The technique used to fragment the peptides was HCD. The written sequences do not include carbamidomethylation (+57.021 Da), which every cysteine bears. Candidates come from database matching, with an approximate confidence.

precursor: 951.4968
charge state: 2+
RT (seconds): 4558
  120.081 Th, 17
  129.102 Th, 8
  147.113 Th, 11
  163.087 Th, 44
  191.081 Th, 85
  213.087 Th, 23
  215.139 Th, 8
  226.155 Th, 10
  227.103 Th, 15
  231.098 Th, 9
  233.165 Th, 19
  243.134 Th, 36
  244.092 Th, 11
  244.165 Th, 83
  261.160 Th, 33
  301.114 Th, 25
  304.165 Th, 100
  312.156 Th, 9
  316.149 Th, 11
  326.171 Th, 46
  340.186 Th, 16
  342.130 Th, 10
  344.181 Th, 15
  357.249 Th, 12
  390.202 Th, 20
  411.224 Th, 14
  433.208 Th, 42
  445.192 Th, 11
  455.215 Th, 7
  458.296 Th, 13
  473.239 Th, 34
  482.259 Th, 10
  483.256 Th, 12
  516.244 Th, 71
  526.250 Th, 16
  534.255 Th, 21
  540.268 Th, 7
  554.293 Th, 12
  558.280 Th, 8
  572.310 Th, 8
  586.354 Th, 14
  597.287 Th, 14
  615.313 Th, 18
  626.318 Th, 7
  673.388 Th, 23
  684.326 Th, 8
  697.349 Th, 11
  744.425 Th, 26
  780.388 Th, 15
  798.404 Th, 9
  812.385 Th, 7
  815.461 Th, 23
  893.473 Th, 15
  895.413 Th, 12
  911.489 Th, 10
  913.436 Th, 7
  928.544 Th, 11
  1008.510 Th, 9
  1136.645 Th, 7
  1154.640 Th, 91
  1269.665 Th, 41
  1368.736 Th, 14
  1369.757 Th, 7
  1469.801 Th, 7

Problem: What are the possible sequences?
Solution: (+43.01)-FLETVDPELAASGATLPK
P(correct): 99%
Other possibilities: none

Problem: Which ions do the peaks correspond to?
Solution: imm(F) 120.081; y1-H2O 129.102; y1 147.113; a1 163.087; b1 191.081; internal DP 213.087; internal TL 215.139; y2-H2O 226.155; internal PE 227.103; internal ET 231.098; internal LE 243.134; y2 244.165; b2 304.165; internal VDP 312.156; internal TVD 316.149; internal LET-H2O 326.171; internal PEL 340.186; internal DPE 342.130; internal LET 344.181; y3 357.249; internal PELA 411.224; b3 433.208; internal ETVD 445.192; internal DPEL 455.215; y4 458.296; internal PELAA 482.259; b4-H2O 516.244; b4 534.255; y6 586.354; b5-H2O 615.313; y7 673.388; y8 744.425; y9 815.461; y10 928.544; y12 1154.640; y13 1269.665; y14 1368.736